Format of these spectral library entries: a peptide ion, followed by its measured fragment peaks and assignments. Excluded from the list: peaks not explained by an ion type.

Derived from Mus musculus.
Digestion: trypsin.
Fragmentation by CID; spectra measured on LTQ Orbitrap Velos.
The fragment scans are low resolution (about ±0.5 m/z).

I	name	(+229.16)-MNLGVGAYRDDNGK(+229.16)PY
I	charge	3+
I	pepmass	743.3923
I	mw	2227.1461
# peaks
475.35;70 (b(2))
588.42;85 (b(3))
618.45;69 (y(3)-H2O)
645.48;210 (b(4))
650.88;434 (b(14)+++)
653.92;307 (b(10)++)
679.23;187 (y(9)++)
711.46;999 (b(11)++)
714.60;70 (y(10)++)
737.51;133 (prec-H2O+++)
801.49;77 (b(6))
807.51;266 (y(5))
808.46;68 (y(5) isotope)
821.13;99 (y(13)++)
872.57;92 (b(7))
877.51;113 (y(14)++)
922.53;135 (y(6))
934.70;245 (y(15)++)
975.65;67 (b(14)++)
1035.75;502 (b(8))
1037.58;820 (y(7))
1038.66;100 (y(7) isotope)
P(correct): 99%

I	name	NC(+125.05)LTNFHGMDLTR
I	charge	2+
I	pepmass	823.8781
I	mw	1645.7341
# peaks
315.09;71 (a(2))
326.08;44 (b(2)-NH3)
343.08;157 (b(2))
389.26;333 (y(3))
390.26;36 (y(3) isotope)
439.19;35 (b(3)-NH3)
456.16;203 (b(3))
504.26;109 (y(4))
539.25;77 (b(4)-H2O)
545.68;46 (y(9)++)
557.28;94 (b(4))
596.41;128 (y(10)++)
635.41;160 (y(5))
636.42;54 (y(5) isotope)
652.94;395 (y(11)++)
692.29;999 (y(6))
693.32;146 (y(6) isotope)
766.86;213 (y(12)++)
790.30;27 (a(6))
800.33;57 (b(6)-H2O)
815.20;746 (prec-H2O++)
829.38;445 (y(7))
830.43;78 (y(7) isotope)
927.38;119 (a(7))
937.44;52 (b(7)-H2O)
938.35;97 (b(7)-NH3)
955.33;385 (b(7))
956.48;70 (b(7) isotope)
976.41;440 (y(8))
977.39;84 (y(8) isotope)
1012.29;79 (b(8))
1073.43;49 (y(9)-NH3)
1090.47;533 (y(9))
1091.52;81 (y(9) isotope)
1126.34;34 (b(9)-NH3)
1143.41;97 (b(9))
1174.57;39 (y(10)-NH3)
1191.46;683 (y(10))
1192.46;95 (y(10) isotope)
1241.44;61 (b(10)-NH3)
1258.42;348 (b(10))
1259.38;54 (b(10) isotope)
1304.54;175 (y(11))
1305.64;53 (y(11) isotope)
1371.54;60 (b(11))
1454.57;40 (b(12)-H2O)
P(correct): 99%